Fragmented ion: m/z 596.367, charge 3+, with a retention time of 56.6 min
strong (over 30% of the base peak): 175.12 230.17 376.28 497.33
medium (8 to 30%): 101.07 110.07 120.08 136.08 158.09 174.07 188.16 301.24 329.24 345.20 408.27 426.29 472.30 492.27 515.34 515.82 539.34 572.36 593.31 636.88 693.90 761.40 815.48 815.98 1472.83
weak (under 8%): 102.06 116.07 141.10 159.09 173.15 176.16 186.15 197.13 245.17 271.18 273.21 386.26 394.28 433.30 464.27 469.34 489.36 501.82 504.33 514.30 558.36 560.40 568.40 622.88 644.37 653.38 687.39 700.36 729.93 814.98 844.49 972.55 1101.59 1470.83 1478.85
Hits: {"(tmt)-VK(tmt)EQSLENLIR": 0.99}
PTMs: a TMT 6/10/11-plex tag on the N-terminus and a TMT 6/10/11-plex tag on K2; Chemical formula: C73[13C]8H141N19[15N]2O23; Calculated mass: 1786.0718 Da; Cleavages seen: 9 of 10; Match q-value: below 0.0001; Residues whose order the peaks leave open: none
Peaks accounted for: 230.17: whole tag, 175.12: y1, 693.90: b8^2, 636.88: b7^2, 515.82: b5^2, 572.36: b6^2, 301.24: a1, 515.34: y4, 472.30: b4^2, 158.09: y1-NH3, 408.27: b3^2, 329.24: b1, 101.07: Q immonium, 844.49: y7, 102.06: E immonium, 729.93: y10^2, 972.55: y8, 1101.59: y9, 644.37: y5, 271.18: y2-NH3

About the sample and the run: The analysed material came from Mus musculus. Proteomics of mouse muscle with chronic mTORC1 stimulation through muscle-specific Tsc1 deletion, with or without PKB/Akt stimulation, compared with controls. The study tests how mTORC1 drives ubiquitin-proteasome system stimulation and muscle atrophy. Sample conditions: material: skeletal muscle. Enzymatic digestion was performed using trypsin. Mass spectrometer used: Q Exactive HF.